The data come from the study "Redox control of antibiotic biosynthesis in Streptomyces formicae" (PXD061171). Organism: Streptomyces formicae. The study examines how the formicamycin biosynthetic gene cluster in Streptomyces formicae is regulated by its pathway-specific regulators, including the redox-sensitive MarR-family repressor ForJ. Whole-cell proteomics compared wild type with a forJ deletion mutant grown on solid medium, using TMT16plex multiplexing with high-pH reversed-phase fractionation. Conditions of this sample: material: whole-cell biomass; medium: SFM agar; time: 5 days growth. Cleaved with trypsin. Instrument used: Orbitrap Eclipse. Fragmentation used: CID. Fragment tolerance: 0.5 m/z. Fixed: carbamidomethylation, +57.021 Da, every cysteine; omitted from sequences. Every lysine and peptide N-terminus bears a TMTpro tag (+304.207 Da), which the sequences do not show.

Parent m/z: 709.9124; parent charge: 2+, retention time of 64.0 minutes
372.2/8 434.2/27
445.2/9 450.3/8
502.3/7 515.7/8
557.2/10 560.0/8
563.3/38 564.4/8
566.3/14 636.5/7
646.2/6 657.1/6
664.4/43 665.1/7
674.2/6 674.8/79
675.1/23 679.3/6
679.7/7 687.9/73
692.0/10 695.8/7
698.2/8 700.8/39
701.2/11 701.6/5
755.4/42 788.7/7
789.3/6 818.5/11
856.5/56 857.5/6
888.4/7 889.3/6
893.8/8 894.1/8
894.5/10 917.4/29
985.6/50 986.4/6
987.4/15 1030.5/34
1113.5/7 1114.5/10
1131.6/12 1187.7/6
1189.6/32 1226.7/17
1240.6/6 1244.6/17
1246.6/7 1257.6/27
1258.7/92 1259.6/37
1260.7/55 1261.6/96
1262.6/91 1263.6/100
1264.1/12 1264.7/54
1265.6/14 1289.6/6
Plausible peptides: {"EETPGVITLR": "99%"}
PTMs: only the fixed ones
Molecular formula: C56[13C]7H108N14[15N]2O20
Theoretical neutral mass: 1417.8101 Da
Bonds covered: 8 of 9
Organism: Streptomyces formicae
Ion assignments: 372.2 y3-NH3, 434.2 b1, 502.3 y4, 563.3 b2, 564.4 b2 isotope, 646.2 b3-H2O, 664.4 b3, 700.8 prec-H2O 2+, 755.4 y7, 818.5 b5, 856.5 y8, 857.5 y8 isotope, 917.4 b6, 985.6 y9, 1030.5 b7, 1113.5 b8-H2O, 1131.6 b8, 1226.7 b9-H2O, 1244.6 b9